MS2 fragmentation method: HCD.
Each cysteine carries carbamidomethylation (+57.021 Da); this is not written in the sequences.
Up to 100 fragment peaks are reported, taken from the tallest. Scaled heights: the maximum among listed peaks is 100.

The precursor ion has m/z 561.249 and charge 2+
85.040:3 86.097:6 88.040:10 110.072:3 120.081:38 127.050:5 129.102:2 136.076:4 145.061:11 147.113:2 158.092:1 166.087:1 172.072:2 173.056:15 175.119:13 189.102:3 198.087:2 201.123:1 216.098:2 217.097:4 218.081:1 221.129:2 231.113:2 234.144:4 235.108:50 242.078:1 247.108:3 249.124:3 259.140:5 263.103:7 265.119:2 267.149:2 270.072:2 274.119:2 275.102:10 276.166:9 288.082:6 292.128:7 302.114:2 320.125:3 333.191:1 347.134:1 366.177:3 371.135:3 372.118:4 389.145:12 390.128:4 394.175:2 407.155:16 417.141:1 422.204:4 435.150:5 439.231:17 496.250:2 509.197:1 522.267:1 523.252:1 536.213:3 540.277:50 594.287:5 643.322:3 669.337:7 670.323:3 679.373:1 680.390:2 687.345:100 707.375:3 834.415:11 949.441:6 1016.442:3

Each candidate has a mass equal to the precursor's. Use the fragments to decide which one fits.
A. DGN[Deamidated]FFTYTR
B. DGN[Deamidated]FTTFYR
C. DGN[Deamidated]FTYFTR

The answer is A.

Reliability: high, 99%
Peaks accounted for: a1 88.040, imm. F 120.081, imm. Y 136.076, a2 145.061, y1-NH3 158.092, b2 173.056, y1 175.119, int FT-CO 221.129, int FT-H2O 231.113, int N[Deamidated]F-CO 235.108, int TY-H2O 247.108, int FT 249.124, y2-NH3 259.140, int N[Deamidated]F 263.103, int TY 265.119, b3-H2O 270.072, y2 276.166, b3 288.082, int GN[Deamidated]F 320.125, a4 407.155, b4-H2O 417.141, y3-NH3 422.204, b4 435.150, y3 439.231, y4-H2O 522.267, y4-NH3 523.252, y4 540.277, y5-H2O 669.337, y5-NH3 670.323, y5 687.345, y6 834.415, y7 949.441